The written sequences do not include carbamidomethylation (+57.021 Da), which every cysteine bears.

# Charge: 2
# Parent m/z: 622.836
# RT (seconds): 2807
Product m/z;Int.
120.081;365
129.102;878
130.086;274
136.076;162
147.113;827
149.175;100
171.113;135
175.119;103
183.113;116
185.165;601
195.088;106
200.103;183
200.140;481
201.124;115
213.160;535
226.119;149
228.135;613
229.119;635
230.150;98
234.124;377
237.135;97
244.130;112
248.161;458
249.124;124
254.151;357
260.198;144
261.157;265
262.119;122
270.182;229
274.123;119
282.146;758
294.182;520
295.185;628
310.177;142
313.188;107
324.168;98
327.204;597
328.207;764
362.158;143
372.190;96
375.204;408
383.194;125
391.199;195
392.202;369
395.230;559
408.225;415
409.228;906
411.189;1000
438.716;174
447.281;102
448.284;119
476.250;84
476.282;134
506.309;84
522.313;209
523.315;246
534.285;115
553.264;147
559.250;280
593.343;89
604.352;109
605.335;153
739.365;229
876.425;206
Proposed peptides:
  IGVVHSVYENK, confident
Mods: none
Theoretical neutral mass: 1243.6561 Da
Cleavages seen: 8 of 10
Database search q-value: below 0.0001
Source protein: Methyltransferase, YaeB family (virR, D5RDS0)
Location: 6-16
Protein's organism: Fusobacterium nucleatum
Observed mass: 1243.657 Da
Fragment assignments: 129.102 is y1-H2O | 130.086 is y1-NH3 | 136.076 is immonium Y | 147.113 is y1 | 171.113 is b2 | 244.130 is y2-NH3 | 261.157 is y2 | 270.182 is b3 | 372.190 is y3-H2O | 438.716 is y7^2 | 506.309 is b5 | 553.264 is y4 | 593.343 is b6 | 739.365 is y6 | 876.425 is y7

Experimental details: The origin of the sample is Fusobacterium nucleatum subsp. nucleatum ATCC 23726. Conditions of this sample: strain: ATCC 23726; material: cells; genome: NZ_CP028109.1. Enzyme used for proteolysis: trypsin. Mass spectrometer: Orbitrap Fusion. Fragmentation method: HCD.